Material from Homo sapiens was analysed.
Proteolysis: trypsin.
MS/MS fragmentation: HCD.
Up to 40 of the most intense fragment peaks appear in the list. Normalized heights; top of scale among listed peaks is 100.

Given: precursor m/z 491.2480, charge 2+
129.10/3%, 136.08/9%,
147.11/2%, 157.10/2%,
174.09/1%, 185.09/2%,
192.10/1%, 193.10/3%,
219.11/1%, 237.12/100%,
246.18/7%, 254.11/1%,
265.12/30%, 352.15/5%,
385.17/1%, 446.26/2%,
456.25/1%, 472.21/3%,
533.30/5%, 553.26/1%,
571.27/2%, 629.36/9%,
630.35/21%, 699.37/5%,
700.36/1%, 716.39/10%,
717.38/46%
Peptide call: TYSPSAQ[+0.9840]VK, secure
Molecular formula: C43H68N10O16
Precursor error: -0.0 ppm
Protein's organism: Homo sapiens
Measured neutral mass: 980.481 Da
Order not fixed by the main ion series: T1-Y2, A6-Q7
Fragment annotation:
129.10/3% (y1-18), 136.08/9% (imm Y),
147.11/2% (y1), 157.10/2% (internal-SP-28),
174.09/1% (n/a), 185.09/2% (internal-SP),
192.10/1% (n/a), 193.10/3% (n/a),
219.11/1% (n/a), 237.12/100% (a2),
246.18/7% (y2), 254.11/1% (n/a),
265.12/30% (b2), 352.15/5% (b3),
385.17/1% (internal-PSAQ[+0.9840]), 446.26/2% (y4),
456.25/1% (n/a), 472.21/3% (n/a),
533.30/5% (y5), 553.26/1% (n/a),
571.27/2% (n/a), 629.36/9% (n/a),
630.35/21% (y6), 699.37/5% (y7-18),
700.36/1% (n/a), 716.39/10% (n/a),
717.38/46% (y7)